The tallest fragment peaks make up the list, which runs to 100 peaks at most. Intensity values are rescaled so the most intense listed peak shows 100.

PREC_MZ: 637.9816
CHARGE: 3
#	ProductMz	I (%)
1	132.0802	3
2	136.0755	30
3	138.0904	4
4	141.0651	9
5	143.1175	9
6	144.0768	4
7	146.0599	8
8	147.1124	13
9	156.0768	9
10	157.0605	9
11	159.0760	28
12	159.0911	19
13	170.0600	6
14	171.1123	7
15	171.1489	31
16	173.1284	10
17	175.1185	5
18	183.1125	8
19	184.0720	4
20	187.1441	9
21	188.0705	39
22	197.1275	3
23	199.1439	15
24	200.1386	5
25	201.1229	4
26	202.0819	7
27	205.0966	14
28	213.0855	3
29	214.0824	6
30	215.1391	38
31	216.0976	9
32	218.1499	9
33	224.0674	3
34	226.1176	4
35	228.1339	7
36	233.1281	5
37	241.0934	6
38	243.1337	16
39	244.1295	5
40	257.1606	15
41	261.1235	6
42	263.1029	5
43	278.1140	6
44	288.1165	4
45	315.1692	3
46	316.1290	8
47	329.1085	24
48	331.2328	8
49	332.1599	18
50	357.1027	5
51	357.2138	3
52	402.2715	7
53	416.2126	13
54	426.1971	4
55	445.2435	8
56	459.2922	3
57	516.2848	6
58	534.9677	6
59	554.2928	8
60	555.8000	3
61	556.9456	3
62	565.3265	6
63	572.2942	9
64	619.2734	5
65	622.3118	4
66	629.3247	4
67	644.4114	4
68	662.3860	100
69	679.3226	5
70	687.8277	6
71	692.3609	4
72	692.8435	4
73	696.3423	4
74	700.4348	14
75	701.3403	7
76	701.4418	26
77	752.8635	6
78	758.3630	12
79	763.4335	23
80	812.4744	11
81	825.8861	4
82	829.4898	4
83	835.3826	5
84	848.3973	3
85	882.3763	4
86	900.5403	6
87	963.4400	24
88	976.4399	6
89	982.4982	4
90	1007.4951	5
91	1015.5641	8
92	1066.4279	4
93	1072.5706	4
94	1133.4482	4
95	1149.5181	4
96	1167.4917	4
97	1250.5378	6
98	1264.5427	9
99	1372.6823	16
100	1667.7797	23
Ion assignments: none
Peptide call: not identified

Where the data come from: The sample material stems from Flavobacterium johnsoniae. The sample: strain: CJ1827 (streptomycin-resistant derivative of ATCC 17061); material: cell lysate; medium: Casitone Yeast Extract (CYE); extract: anti-GFP co-immunoprecipitation after DSSO cross-linking. Peptides were produced with trypsin as the protease. Analysis was carried out on Q Exactive Plus. Charge deconvolution was applied to those fragments whose charge was readable.